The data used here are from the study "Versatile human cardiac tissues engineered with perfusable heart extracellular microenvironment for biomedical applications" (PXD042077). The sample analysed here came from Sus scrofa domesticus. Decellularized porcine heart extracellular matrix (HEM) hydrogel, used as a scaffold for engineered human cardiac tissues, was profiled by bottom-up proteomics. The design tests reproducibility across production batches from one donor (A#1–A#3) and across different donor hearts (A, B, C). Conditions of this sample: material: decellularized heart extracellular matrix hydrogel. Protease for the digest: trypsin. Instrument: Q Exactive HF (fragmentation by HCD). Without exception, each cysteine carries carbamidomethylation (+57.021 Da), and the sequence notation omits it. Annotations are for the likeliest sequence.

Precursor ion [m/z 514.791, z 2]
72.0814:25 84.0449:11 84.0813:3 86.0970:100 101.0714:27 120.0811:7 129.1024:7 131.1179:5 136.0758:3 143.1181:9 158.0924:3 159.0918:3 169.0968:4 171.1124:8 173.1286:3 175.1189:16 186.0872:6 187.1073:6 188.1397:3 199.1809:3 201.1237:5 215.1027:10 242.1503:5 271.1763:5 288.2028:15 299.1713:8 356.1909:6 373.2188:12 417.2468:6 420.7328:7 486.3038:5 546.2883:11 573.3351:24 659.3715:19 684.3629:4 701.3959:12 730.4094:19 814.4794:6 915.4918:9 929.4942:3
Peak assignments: [(175.1189, "y1"), (288.2028, "y2"), (417.2468, "y3"), (546.2883, "y4"), (659.3715, "y5"), (730.4094, "y6"), (915.4918, "y8"), (171.1124, "b2"), (299.1713, "b3"), (158.0924, "y1-NH3"), (420.7328, "y7-H2O^2"), (143.1181, "a2"), (271.1763, "a3"), (186.0872, "GQ internal"), (84.0449, "imm E-H2O"), (86.0970, "imm L/I"), (101.0714, "imm Q")]
Leading candidate: LGQALEELR
Posterior probability: 0.99
Elemental formula: C44H77N13O15
Share of listed intensity explained: 63%
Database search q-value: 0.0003
Observed mass: 1027.567 Da